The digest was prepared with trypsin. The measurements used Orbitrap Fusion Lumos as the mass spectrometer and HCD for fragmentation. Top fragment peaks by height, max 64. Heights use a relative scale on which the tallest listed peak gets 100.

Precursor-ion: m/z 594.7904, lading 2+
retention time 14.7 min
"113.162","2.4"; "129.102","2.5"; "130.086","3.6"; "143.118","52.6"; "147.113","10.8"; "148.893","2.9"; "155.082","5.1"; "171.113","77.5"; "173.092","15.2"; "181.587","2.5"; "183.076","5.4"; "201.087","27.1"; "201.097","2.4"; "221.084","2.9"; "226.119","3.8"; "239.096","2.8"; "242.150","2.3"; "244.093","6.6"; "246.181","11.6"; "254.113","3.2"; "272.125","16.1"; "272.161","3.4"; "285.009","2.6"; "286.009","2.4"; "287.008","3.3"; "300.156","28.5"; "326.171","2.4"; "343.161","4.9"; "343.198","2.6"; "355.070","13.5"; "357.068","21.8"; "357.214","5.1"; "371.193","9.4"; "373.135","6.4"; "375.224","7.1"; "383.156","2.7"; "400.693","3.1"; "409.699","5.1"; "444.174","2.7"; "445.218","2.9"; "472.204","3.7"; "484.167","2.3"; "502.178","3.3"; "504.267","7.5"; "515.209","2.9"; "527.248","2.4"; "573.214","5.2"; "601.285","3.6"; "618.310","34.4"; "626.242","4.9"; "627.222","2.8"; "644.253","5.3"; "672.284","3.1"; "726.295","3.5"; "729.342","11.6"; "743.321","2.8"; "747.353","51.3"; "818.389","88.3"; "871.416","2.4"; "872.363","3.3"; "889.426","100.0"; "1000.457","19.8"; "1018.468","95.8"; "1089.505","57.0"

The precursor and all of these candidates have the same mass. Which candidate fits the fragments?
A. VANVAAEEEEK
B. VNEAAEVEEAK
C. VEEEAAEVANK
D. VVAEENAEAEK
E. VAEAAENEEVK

E, which is VAEAAENEEVK. Matched b and y fragment ions: 4 for A, 3 for B, 2 for C, 2 for D and 15 for E.

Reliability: very high
Fragment matches:
* 147.11 = y1 +K
* 246.18 = y2 +V
* 375.22 = y3 +E
* 504.27 = y4 +E
* 618.31 = y5 +N
* 747.35 = y6 +E
* 818.39 = y7 +A
* 409.70 = y7++
* 889.43 = y8 +A
* 445.22 = y8++
* 1018.47 = y9 +E
* 1089.51 = y10 +A
* 171.11 = b2 +VA
* 300.16 = b3 +E
* 371.19 = b4 +A
* 129.10 = y1-H2O
* 130.09 = y1-NH3
* 357.21 = y3-H2O
* 601.29 = y5-NH3
* 729.34 = y6-H2O
* 400.69 = y7-H2O++
* 871.42 = y8-H2O
* 1000.46 = y9-H2O
* 143.12 = a2
* 272.16 = a3
* 343.20 = a4
* 173.09 = int AE-CO
* 183.08 = int AE-H2O
* 201.09 = int AE
* 244.09 = int EN
* 254.11 = int AEA-H2O
* 272.13 = int AEA
* 343.16 = int AEAA
* 373.14 = int ENE
* 444.17 = int AENE
* 472.20 = int NEEV
* 502.18 = int ENEE